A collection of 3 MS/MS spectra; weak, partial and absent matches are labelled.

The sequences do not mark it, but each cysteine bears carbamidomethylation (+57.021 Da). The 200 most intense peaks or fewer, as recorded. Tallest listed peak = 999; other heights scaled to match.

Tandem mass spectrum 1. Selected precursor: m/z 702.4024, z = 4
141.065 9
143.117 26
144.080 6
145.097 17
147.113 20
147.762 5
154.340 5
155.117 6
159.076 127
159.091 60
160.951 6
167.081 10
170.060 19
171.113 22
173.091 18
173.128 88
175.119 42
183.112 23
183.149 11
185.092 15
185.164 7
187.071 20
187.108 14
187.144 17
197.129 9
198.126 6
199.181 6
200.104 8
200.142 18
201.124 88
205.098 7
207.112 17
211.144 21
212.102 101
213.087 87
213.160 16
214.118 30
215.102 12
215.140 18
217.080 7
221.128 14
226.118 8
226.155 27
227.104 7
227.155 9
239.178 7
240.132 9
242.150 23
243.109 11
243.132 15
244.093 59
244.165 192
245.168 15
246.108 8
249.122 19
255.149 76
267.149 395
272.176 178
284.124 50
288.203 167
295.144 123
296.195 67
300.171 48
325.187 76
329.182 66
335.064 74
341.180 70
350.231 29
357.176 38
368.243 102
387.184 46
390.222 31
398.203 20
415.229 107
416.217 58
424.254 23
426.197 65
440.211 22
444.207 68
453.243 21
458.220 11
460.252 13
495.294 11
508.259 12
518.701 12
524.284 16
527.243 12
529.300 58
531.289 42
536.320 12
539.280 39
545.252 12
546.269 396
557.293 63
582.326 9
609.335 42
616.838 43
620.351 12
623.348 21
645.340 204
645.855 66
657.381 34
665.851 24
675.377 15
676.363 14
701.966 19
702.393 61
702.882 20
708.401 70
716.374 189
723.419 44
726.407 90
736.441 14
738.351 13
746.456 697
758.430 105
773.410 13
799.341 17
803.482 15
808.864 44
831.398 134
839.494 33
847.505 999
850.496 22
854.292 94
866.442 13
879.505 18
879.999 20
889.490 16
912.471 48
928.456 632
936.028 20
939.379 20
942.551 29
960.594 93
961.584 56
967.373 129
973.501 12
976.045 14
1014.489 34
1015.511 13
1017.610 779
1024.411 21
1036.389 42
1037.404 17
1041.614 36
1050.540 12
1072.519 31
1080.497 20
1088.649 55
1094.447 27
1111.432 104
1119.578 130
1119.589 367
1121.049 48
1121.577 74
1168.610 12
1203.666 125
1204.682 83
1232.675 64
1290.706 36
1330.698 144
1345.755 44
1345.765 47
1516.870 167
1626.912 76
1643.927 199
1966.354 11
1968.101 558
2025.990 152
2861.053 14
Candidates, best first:
  VTIAQGGVLPNIQAVLLPKK[Formyl]TESHHK (15%)
  VTIAQGGVLPNIQAVLLPK[Formyl]KTESHHK (15%)
Same sequence; the site is what is uncertain.
Labelled peaks (first sequence): [(147.113, "y_1"), (173.128, "a_2"), (183.112, "b_2-H2O"), (201.124, "b_2"), (214.118, "GGV internal"), (243.109, "QGG internal"), (267.149, "y_2-NH3"), (296.195, "b_3-H2O"), (325.187, "LPN internal"), (387.184, "K[Formyl]TE internal"), (424.254, "VLPN internal"), (453.243, "PNIQ internal"), (495.294, "b_5-H2O"), (508.259, "y_4"), (524.284, "PNIQA internal"), (609.335, "b_7-H2O"), (616.838, "y_10^2"), (623.348, "PNIQAV internal"), (708.401, "b_8-H2O"), (726.407, "b_8"), (738.351, "y_6"), (758.430, "y_13^2"), (839.494, "b_9"), (936.028, "y_16^2"), (976.045, "y_17-NH3^2"), (1119.589, "y_9"), (1232.675, "y_10"), (1345.755, "y_11"), (1626.912, "y_14-NH3"), (1643.927, "y_14"), (1968.101, "y_17")]

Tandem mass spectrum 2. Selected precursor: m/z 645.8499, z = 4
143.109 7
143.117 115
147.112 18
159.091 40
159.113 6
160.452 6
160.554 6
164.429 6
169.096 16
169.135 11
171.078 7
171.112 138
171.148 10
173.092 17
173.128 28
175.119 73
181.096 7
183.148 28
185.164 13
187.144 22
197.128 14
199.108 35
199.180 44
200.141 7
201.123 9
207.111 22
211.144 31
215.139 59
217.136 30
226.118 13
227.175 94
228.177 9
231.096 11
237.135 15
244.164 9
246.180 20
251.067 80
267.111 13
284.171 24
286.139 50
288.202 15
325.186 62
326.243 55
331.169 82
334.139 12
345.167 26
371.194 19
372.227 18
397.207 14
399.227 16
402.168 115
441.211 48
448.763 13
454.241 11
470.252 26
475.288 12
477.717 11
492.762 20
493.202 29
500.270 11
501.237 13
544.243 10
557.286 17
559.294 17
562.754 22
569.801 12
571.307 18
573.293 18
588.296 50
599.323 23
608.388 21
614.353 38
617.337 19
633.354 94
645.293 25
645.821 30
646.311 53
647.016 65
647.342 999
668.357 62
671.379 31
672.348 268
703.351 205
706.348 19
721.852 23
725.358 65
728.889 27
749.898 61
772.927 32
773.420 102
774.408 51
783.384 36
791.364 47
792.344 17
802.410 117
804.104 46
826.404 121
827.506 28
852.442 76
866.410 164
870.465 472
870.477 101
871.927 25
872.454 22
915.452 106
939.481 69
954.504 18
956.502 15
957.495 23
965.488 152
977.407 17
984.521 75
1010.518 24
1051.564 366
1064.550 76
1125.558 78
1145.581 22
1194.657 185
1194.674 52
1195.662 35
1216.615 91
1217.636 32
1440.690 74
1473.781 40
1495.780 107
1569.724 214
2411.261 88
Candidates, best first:
  VAPEEHPVLLTEAPLNPK[Formyl]ANREK (40%)
Labelled peaks: [(143.117, "a_2"), (147.112, "y_1"), (171.112, "b_2"), (397.207, "b_4"), (492.762, "y_8^2"), (599.323, "y_5-H2O"), (617.337, "y_5"), (633.354, "y_11^2"), (773.420, "y_6"), (870.477, "y_7"), (954.504, "b_9-H2O"), (984.521, "y_8"), (1194.657, "y_10"), (1195.662, "y_10 13C"), (1217.636, "b_22^2"), (1495.780, "y_13")]

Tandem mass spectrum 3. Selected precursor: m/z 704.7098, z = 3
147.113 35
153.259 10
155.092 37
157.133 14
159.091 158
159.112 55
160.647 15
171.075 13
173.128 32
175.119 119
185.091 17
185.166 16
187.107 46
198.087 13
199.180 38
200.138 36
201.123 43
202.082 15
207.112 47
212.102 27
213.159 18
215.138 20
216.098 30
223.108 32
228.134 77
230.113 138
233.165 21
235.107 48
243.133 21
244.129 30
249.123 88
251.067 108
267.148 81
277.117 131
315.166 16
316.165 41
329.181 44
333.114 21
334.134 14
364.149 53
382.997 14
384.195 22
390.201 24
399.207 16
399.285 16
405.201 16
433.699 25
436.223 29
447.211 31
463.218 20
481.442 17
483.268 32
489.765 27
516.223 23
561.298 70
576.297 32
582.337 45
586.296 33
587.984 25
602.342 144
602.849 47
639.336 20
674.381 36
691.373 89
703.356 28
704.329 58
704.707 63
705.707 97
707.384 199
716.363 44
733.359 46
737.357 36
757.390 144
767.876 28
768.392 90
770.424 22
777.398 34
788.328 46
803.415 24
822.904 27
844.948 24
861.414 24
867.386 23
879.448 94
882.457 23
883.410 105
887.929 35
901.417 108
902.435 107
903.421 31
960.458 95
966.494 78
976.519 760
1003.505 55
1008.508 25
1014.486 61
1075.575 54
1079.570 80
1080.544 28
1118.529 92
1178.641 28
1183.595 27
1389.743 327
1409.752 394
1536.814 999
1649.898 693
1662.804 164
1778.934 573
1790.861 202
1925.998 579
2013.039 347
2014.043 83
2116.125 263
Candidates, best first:
  VSFELFADKVPK[Methyl]TAENFR (85%)
Labelled peaks: [(159.112, "a_2"), (175.119, "y_1"), (187.107, "b_2"), (207.112, "SF-CO internal"), (215.138, "EL-CO internal"), (235.107, "SF internal"), (243.133, "EL internal"), (244.129, "DK internal"), (249.123, "FE-CO internal"), (277.117, "FE internal"), (315.166, "ADK internal"), (316.165, "b_3-H2O"), (364.149, "SFE internal"), (390.201, "FEL internal"), (436.223, "y_3"), (463.218, "b_4"), (576.297, "b_5"), (602.342, "y_10^2"), (602.849, "y_10^2 13C"), (704.707, "precursor^3"), (737.357, "y_6"), (976.519, "y_8"), (1075.575, "y_9"), (1389.743, "y_12"), (1536.814, "y_13"), (1649.898, "y_14"), (1778.934, "y_15"), (1925.998, "y_16"), (2013.039, "y_17"), (2014.043, "y_17 13C")]

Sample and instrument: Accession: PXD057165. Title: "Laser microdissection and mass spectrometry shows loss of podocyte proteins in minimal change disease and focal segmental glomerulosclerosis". Biological source: Homo sapiens. Peptides were produced with trypsin as the protease. Mass spectrometer: Q Exactive.